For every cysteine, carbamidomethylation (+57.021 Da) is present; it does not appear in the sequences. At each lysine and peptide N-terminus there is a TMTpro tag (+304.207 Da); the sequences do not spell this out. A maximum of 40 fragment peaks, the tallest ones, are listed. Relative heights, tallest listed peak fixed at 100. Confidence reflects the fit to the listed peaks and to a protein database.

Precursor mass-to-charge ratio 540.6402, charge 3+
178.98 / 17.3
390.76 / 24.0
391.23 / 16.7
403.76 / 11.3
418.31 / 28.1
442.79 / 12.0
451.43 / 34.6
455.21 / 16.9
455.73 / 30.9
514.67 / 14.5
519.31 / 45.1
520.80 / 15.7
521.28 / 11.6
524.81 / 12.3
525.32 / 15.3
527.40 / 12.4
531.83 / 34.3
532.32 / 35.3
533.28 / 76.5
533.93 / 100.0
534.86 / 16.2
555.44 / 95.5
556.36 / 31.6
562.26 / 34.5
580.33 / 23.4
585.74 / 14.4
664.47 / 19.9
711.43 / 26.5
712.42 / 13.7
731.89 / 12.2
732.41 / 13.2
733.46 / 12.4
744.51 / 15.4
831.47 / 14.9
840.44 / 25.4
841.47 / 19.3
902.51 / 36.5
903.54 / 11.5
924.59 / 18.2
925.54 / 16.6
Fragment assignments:
* 451.43 = y1 +K
* 580.33 = y2 +E
* 711.43 = y3 +M
* 840.44 = y4 +E
* 533.28 = y6²⁺ +PQ
* 418.31 = b1 +I
* 555.44 = b2 +H
* 390.76 = b4²⁺ +PQ
* 455.73 = b5²⁺ +E
* 520.80 = b6²⁺ +M
* 585.74 = b7²⁺ +E
* 527.40 = a2
* 556.36 = b2+i
* 712.42 = y3+i
Potential peptides:
1. IHPQEMEK, high, 99%
Mods: only the fixed ones
Matched intensity: 44%
Bonds covered: 6 of 7
Organism: Streptomyces formicae
Neutral mass: 1618.899 Da
Order taken from the database: P3-Q4

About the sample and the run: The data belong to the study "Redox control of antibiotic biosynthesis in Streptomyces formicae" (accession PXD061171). This sample is of Streptomyces formicae origin. The sample: material: whole-cell biomass; medium: SFM agar; time: 5 days growth. Proteins were cut into peptides with trypsin. Acquisition details: instrument Orbitrap Eclipse, fragmentation CID. Fragments were measured at unit resolution, so match them within 0.5 m/z.